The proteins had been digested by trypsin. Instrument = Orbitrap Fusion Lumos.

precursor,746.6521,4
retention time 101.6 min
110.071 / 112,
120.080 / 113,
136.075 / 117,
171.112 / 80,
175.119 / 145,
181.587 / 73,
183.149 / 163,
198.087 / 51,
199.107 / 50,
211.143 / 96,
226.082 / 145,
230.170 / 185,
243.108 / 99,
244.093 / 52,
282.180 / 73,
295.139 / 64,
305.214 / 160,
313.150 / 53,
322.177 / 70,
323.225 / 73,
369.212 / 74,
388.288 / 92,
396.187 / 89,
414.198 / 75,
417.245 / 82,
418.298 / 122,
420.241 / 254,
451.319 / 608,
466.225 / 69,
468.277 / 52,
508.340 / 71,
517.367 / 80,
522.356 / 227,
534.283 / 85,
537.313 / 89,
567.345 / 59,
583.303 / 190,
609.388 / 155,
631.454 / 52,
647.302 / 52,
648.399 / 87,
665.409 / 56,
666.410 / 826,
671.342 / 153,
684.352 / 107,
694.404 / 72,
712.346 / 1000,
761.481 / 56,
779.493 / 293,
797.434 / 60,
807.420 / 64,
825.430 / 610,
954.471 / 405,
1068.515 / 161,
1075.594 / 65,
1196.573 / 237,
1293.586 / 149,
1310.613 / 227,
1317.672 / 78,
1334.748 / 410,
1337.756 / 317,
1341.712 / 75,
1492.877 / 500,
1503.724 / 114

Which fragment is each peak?
y1 +K[TMTpro] 451.32
y2 +A 522.36
y3 +S 609.39
y4 +G 666.41
y5 +L 779.49
b1 +[TMTpro]-D 420.24
b2 +Y 583.30
b3 +E 712.35
b4 +I 825.43
b5 +E 954.47
b6 +N 1068.52
b7 +Q 1196.57
b8 +N 1310.61
y4-H2O 648.40
y5-H2O 761.48
b4-H2O 807.42
b8-NH3 1293.59
b10-NH3 1503.72
a3 684.35
a4 797.43
internal LG 171.11
internal PL-CO 183.15
internal PT 199.11
internal PL 211.14
internal EN-H2O 226.08
internal NQ 243.11
internal EN 244.09
internal PLA 282.18
internal PTN-H2O 295.14
internal PTN 313.15
internal PLAS 369.21
internal PTNT 414.20
immonium Y 136.08
whole tag 305.21

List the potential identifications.
1. [TMTpro]-DYEIENQNPLASPTNTLLGSAK[TMTpro], secure

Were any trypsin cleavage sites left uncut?
No missed cleavages.

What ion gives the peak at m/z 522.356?
m/z 522.356 represents y2, namely the last 2 residues (AK), charge 1+.

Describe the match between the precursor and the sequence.
Since the calculated m/z is 746.6522, the error works out to -0.1 ppm.